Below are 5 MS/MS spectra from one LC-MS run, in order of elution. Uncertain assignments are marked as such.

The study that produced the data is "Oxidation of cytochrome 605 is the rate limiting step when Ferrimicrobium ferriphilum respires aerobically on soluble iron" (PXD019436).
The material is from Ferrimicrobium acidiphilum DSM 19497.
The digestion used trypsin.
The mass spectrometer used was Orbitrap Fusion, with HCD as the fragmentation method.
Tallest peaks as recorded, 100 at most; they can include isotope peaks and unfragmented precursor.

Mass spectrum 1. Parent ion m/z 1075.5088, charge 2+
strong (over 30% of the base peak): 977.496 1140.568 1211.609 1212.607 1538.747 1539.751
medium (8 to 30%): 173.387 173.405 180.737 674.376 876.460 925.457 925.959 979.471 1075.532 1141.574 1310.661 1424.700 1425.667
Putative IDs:
  DANPDVNNVAYTTTSNQLGR	fairly high, 90%
PTMs: none
Molecular formula: C88H140N28O35
Precursor error: -0.3 ppm
Matched peaks: 1211.609 is y11; 1212.607 is y11 13C; 1538.747 is y14; 1140.568 is y10; 1539.751 is y14 13C; 977.496 is y9; 925.457 is y17++; 925.959 is y17++ 13C; 1141.574 is y10 13C; 1424.700 is y13; 1310.661 is y12; 876.460 is y8

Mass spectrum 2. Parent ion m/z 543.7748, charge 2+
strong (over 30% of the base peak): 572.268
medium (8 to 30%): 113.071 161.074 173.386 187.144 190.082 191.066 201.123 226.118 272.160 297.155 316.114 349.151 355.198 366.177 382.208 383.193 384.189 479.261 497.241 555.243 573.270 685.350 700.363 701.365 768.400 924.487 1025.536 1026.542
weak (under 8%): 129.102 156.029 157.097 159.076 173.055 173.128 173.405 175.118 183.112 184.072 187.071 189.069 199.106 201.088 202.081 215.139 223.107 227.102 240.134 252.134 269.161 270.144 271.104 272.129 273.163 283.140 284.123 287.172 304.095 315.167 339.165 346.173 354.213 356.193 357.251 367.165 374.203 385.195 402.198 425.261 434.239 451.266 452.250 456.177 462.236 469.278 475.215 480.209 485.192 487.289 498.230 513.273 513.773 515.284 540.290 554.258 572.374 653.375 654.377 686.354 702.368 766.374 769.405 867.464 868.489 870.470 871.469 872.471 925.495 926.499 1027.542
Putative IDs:
  GGSLSIPQ(+0.98)GVNG	low, 50%
  GGSLSIPQGVN(+0.98)G	low, 50%
Positional isomers that this scan does not fully resolve.
Matched peaks (best match): 572.268 is y6; 384.189 is b5-H2O; 573.270 is y6 13C; 555.243 is y6-NH3; 383.193 is int(PQ(+0.98)GV); 297.155 is b4-H2O; 190.082 is y2; 685.350 is y7; 173.055 is y2-NH3; 287.172 is a4; 402.198 is b5; 202.081 is b3; 284.123 is int(PQ(+0.98)G); 315.167 is b4; 487.289 is a6; 867.464 is y9-H2O; 515.284 is b6; 385.195 is b5-H2O 13C; 475.215 is y5; 374.203 is a5; 184.072 is b3-H2O; 686.354 is y7 13C; 346.173 is y4

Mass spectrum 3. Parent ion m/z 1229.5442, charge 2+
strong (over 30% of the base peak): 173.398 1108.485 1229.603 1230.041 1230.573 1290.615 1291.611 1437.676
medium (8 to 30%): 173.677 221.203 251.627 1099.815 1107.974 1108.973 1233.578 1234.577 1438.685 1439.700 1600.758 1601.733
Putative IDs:
  VGSPSEDDAYFGPLNNVNQ(+0.98)YDR	very low, 15%
  VGSPSEDDAYFGPLNNVN(+0.98)QYDR	very low, 15%
  VGSPSEDDAYFGPLNN(+0.98)VNQYDR	very low, 15%
  VGSPSEDDAYFGPLN(+0.98)NVNQYDR	very low, 10%
Positional isomers that this scan does not fully resolve.
Matched peaks (best match): 1290.615 is y11; 1437.676 is y12; 1291.611 is y11 13C; 1108.485 is y19++ 13C; 1438.685 is y12 13C; 1233.578 is y10; 1107.974 is y19++; 1600.758 is y13; 1439.700 is y12 13C2; 1234.577 is y10 13C

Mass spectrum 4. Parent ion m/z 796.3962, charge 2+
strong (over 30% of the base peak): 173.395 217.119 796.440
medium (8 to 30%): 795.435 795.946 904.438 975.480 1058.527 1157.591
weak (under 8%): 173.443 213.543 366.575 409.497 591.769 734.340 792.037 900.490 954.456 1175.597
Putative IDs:
  ALAAYDELGATVAEPT	fairly high, 90%
PTMs: none
Molecular formula: C70H110N16O26
Precursor error: +0.1 ppm
Matched peaks: 217.119 is y2; 904.438 is b9; 975.480 is b10; 1157.591 is b12-H2O; 1175.597 is b12; 734.340 is b7

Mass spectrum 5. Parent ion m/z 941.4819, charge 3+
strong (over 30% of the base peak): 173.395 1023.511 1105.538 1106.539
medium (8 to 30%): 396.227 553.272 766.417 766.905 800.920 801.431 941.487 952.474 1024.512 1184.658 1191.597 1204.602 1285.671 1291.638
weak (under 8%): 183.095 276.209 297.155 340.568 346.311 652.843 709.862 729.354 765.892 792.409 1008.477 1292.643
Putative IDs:
  AGNGIAHTMVAPALNLSVPMWGLSGTEK	fairly high, 90%
PTMs: none
Molecular formula: C124H200N34O37S2
Precursor error: -0.6 ppm
Matched peaks: 1105.538 is y10; 1106.539 is y10 13C; 1023.511 is b11; 1291.638 is y12; 553.272 is y10++; 941.487 is parent+++; 1024.512 is b11 13C; 1204.602 is y11; 1191.597 is b13; 952.474 is b10; 396.227 is int(PALN); 800.920 is b17-H2O++; 766.417 is b16++; 652.843 is b14++; 1292.643 is y12 13C; 709.862 is b15++; 1008.477 is y9